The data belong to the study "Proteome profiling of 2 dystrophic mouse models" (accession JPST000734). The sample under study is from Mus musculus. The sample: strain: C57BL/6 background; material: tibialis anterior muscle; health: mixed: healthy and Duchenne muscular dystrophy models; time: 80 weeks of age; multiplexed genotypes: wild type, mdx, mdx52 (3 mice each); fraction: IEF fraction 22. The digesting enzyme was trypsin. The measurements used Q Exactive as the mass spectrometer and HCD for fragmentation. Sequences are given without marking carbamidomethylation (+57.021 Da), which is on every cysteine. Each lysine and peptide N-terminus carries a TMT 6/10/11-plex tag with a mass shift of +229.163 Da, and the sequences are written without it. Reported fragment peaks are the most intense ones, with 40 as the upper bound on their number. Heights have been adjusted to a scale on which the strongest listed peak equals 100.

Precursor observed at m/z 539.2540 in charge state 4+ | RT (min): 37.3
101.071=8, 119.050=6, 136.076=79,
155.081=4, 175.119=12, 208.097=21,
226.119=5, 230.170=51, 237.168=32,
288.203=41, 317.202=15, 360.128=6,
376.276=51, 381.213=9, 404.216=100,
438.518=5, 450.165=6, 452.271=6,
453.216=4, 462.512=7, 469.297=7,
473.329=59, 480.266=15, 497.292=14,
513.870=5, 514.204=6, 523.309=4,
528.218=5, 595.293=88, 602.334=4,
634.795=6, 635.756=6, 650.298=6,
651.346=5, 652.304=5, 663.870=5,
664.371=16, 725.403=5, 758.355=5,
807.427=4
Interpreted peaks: -
Sequences that fit: unknown